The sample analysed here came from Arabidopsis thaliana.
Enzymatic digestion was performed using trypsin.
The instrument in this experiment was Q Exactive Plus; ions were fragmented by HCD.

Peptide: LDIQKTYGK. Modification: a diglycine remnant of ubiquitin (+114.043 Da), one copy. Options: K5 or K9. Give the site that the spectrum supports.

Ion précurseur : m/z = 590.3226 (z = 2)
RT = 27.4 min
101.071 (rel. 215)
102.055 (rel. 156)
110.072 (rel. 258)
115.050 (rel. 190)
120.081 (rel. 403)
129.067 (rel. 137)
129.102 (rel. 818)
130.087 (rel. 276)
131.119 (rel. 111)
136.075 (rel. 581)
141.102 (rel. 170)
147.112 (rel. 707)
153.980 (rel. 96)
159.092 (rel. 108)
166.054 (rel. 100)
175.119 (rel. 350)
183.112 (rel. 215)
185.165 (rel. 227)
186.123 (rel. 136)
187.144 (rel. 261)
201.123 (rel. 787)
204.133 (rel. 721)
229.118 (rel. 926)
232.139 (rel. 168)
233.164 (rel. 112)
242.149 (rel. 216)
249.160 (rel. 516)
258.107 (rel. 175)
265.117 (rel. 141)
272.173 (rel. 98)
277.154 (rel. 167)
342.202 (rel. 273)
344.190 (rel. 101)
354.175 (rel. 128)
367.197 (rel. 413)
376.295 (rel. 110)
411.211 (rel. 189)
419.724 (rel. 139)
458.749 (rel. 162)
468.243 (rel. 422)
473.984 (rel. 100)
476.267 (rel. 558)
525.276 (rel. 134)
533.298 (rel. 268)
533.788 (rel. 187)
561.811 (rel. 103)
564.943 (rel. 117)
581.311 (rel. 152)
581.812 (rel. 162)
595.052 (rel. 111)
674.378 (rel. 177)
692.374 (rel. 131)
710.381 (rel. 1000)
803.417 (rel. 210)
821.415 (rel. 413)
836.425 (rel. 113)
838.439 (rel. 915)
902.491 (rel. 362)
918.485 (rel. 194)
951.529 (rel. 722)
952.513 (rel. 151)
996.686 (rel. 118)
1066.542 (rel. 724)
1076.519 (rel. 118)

The site of modification is K5; the peptide is LDIQK(+114.04)TYGK. The ion evidence from y_1 at 147.112, y_2 at 204.133 and y_4 at 468.243 matches a modified K5 and not a modification on K9.

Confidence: almost certain, 99%
Fragment ions:
101.071,immonium Q
129.102,y_1-18
130.087,y_1-17
136.075,immonium Y
147.112,y_1
186.123,y_2-18
201.123,a_2
204.133,y_2
229.118,b_2
242.149,IQ internal
265.117,TY internal
342.202,b_3
344.190,K(+114.04)T internal
367.197,y_3
411.211,y_6-17^2
419.724,y_6^2
468.243,y_4
476.267,y_7^2
581.311,prec-18^2
581.812,prec-17^2
692.374,y_5-18
710.381,y_5
821.415,y_6-17
838.439,y_6
951.529,y_7
1066.542,y_8